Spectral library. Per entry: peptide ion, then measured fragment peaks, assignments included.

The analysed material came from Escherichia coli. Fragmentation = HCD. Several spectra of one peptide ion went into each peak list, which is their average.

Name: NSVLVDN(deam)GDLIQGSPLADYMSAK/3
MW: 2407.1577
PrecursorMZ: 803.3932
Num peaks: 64
175.119 16
183.150 12 internal-PL-CO
185.129 15 internal-LA
185.165 7
186.088 7 internal-QG
197.129 7
199.181 11 internal-LI-CO
201.124 7 y2-NH3
202.083 12 b2
211.144 10 internal-PL
215.140 11
227.176 6 internal-LI
242.151 17 internal-IQ
243.109 10
244.091 10
256.093 7
260.197 8
262.119 15
282.182 6 internal-PLA
283.140 13 b3-H2O
301.151 40 b3
305.184 12 y3
331.234 12
373.147 10
390.178 35
391.163 34
397.210 10 b4-NH3
402.271 8
403.111 6 internal-DN(deam)GD
414.235 15 b4
441.211 9 y8-NH3^2+
458.240 6
498.251 16 y9^2+
503.266 8
513.306 10 b5
515.359 6
599.286 15 y5
616.403 7
625.300 8 y12-H2O^2+
663.884 9
690.832 11 y13^2+
714.315 10 y6
785.346 21 y7
826.430 8
844.444 14
846.493 28
898.428 9 y8
913.453 6
915.406 11 b9
959.578 15
992.499 13
995.486 55 y9
1010.494 6 b10-H2O
1028.484 10 b10
1046.612 17
1082.521 9 y10
1085.626 8
1103.634 100
1139.543 35 y11
1216.721 32
1250.575 18 y12-NH3
1267.599 16 y12
1378.657 11
1380.671 17 y13
How sure: 99%